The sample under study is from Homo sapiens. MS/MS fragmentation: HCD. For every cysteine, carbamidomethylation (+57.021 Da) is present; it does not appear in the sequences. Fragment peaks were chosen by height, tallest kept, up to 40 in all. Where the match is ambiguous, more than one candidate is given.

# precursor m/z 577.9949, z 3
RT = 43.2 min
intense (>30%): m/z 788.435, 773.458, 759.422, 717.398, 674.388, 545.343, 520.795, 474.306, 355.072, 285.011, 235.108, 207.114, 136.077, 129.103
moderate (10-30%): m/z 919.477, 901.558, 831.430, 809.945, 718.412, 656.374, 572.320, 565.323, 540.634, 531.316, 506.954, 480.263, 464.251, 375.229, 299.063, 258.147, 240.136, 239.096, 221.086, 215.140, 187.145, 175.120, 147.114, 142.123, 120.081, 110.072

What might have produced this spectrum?
#1 LTGHRHEKVEAVLSR, secure

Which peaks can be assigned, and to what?
110.072,H immonium
175.120,y1
187.145,a2
215.140,b2
240.136,internal EK-H2O
258.147,internal EK
474.306,y4
480.263,b8^2
520.795,b9-H2O^2
545.343,y5
565.323,b5
572.320,p-NH3^3
656.374,y6-H2O
674.388,y6
759.422,y13^2
773.458,y7
809.945,y14^2
831.430,b7
901.558,y8

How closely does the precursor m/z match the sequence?
The theoretical value, m/z 577.9919, yields a relative error of +5.1 ppm.

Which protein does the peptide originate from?
EMILIN-1 (EMILIN1, Q9Y6C2), residues 921 to 935.

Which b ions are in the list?
b2, b5, b7 and b8.

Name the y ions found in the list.
y1, y4, y5, y6, y7, y8, y13 and y14.